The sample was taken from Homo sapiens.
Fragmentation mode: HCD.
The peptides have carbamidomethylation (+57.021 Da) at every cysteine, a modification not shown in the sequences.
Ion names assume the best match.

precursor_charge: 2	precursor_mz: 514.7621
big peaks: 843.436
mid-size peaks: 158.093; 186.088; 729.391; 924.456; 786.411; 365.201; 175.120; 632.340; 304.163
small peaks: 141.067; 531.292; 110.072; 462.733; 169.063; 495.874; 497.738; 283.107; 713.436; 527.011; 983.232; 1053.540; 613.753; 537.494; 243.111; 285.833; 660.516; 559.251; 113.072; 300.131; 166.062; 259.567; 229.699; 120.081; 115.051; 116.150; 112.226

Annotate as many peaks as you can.
115.051 -> int. GG; 158.093 -> a2+; 169.063 -> b2-NH3+; 175.120 -> y1+; 186.088 -> b2+; 243.111 -> b3+; 283.107 -> b4-NH3+; 300.131 -> b4+; 304.163 -> y2+; 365.201 -> y6++; 531.292 -> y4+; 632.340 -> y5+; 729.391 -> y6+; 786.411 -> y7+; 843.436 -> y8+

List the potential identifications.
NAGGPTNLER
ID confidence: confident, 99%
Competing matches: none found

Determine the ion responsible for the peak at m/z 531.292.
Assignment for m/z 531.292: y4+, i.e. the last 4 residues (NLER), charge 1+.

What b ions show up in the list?
b2, b3 and b4.

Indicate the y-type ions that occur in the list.
y1, y2, y4, y5, y6, y7 and y8.

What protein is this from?
Glycosyl-phosphatidylinositol-anchored molecule-like protein (GML, Q99445), residues 111 to 120.